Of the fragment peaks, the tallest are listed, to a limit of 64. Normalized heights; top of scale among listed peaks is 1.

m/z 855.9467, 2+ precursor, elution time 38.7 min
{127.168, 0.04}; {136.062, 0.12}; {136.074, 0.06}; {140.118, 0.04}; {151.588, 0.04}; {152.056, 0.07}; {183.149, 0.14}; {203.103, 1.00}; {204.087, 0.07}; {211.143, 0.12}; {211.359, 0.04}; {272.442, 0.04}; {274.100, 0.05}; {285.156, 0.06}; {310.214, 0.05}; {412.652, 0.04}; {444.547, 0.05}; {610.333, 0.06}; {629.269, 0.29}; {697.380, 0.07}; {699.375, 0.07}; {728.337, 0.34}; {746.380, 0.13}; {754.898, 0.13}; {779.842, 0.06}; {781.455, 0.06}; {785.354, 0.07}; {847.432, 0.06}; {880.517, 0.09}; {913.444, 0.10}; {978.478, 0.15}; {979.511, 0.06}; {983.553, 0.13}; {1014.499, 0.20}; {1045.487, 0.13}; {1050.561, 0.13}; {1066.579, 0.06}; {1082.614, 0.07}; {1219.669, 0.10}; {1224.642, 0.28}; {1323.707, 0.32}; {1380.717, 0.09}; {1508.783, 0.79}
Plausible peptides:
* SGEAFHVGKTPIVGQPS [99%]
Mods: none
Error: +3.0 ppm
Backbone bonds with an ion: 11 of 16
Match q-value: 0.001
Protein match: Alpha-2-HS-glycoprotein (AHSG, P12763)
Observed mass: 1709.879 Da
Order taken from the database: S1-E3, A4-F5, P11-I12, P16-S17
Peak annotations:
mz,ion
203.10,y2
1508.78,b15
728.34,b7
1323.71,b13
629.27,b6
1224.64,b12
1014.50,b10
183.15,int PI-CO
983.55,y10
754.90,b15 2+
746.38,b15-NH3 2+
211.14,int PI
913.44,b9
1219.67,y12
1380.72,b14
785.35,b8
697.38,y7
1082.61,y11
285.16,int VGQ
847.43,precursor-NH3 2+
610.33,y12 2+
274.10,b3
310.21,int PIV

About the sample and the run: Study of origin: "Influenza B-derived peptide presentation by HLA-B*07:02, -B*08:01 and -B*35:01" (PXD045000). Source organism: Homo sapiens. Sample details: strain: C1R.B*35:01; material: B-lymphoblastoid cells; genotype: transfected with HLA-B*35:01; treatment: uninfected; extract: HLA class I peptides immunopurified with W6/32 antibody; fraction: pool 5. Protease: none. The instrument used was Q Exactive.